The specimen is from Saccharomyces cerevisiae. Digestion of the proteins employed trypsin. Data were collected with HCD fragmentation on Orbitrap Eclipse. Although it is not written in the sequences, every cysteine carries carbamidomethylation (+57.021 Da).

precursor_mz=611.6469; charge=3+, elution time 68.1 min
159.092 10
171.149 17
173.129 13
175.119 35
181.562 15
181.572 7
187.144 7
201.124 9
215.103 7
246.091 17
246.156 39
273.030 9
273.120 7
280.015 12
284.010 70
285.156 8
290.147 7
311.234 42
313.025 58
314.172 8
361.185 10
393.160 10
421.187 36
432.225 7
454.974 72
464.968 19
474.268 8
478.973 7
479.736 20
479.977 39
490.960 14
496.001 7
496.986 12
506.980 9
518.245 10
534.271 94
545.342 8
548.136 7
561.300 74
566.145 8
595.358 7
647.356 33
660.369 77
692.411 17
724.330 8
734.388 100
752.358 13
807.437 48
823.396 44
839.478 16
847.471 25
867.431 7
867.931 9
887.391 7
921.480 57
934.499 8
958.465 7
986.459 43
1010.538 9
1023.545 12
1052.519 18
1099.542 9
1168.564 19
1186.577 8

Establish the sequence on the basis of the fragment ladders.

Precursor m/z = 611.6469, charge = 3+, neutral mass = 1831.919 Da.

The y ladder begins at 19.018 (water plus a proton) and is read from the C-terminus:
y1 175.119: +156.101 = R
y2 290.147: +115.028 = D
y3 421.187: +131.040 = M
y4 534.271: +113.084 = L/I
y5 647.356: +113.085 = L/I
y6 734.388: +87.032 = S
y7 847.471: +113.083 = L/I
y8 1010.538: +163.067 = Y
From the end of the y ladder to the whole peptide (MH+): 822.39 = a stretch of undetermined residues

Stepping through the b ions from the N-terminus, beginning from a proton (1.007):
b2 215.103: +214.096 = tentatively D + V, order unknown
b? 752.358: +537.255 = a stretch of undetermined residues
b? 823.396: +71.038 = A
b? 986.459: +163.063 = Y
b? 1099.542: +113.083 = L/I
b? 1186.577: +87.035 = S

These singly charged ions give only part of the sequence: [214.096][537.255]AYLSLLMDR. Read L as L or I.

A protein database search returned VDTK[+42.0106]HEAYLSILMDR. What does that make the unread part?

Gap 214.096 -> VD (214.095)
Gap 537.255 -> TK[+42.0106]HE (537.255)
The whole peptide comes to 1831.914 Da, against 1831.919 measured.

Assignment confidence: high
Peak identities:
| m/z | ion |
|---|---|
| 175.119 | y1 |
| 215.103 | b2 |
| 273.120 | y2-NH3 |
| 290.147 | y2 |
| 421.187 | y3 |
| 534.271 | y4 |
| 647.356 | y5 |
| 734.388 | y6 |
| 752.358 | b6 |
| 823.396 | b7 |
| 847.471 | y7 |
| 867.431 | y14²⁺ |
| 867.931 | y14²⁺ isotope |
| 958.465 | a8 |
| 986.459 | b8 |
| 1010.538 | y8 |
| 1099.542 | b9 |
| 1168.564 | b10-H2O |
| 1186.577 | b10 |